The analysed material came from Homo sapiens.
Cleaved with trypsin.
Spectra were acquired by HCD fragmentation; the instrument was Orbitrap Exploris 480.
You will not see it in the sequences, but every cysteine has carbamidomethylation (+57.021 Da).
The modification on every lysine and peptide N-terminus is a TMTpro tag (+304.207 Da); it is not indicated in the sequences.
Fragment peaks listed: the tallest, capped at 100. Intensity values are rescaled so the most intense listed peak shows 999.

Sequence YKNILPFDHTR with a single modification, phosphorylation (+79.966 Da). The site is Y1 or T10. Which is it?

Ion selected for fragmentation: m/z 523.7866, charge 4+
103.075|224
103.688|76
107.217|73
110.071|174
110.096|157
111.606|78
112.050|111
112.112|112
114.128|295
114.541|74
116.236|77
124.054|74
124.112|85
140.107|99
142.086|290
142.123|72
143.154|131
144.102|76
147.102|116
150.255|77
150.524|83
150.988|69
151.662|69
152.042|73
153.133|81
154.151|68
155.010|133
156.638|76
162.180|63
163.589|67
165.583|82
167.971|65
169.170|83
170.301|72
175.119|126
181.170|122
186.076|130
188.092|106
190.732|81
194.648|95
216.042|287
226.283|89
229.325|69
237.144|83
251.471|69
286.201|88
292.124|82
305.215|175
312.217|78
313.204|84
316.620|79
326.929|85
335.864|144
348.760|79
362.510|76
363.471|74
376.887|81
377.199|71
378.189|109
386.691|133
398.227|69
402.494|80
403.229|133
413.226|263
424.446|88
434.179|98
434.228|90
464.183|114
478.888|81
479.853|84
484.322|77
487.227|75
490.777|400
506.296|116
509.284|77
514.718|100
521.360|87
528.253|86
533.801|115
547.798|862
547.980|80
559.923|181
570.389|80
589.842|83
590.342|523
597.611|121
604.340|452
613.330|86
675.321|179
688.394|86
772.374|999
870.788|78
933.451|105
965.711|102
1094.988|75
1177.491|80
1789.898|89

Ion(s) y(3)+ at 413.226, b(4)++ at 604.340 and y(6)+ at 772.374: match for Y1, no match for T10. The site is Y1, and the peptide is written Y(ph)KNILPFDHTR.

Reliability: high
Assignments:
772.374: y(6)+
547.798: b(3)++
604.340: b(4)++
490.777: b(2)++
216.042: imm. Y(ph)
413.226: y(3)+
675.321: y(5)+
305.215: whole tag
110.071: imm. H
386.691: y(6)++
175.119: y(1)+
434.228: y(7)-H2O++
528.253: y(4)+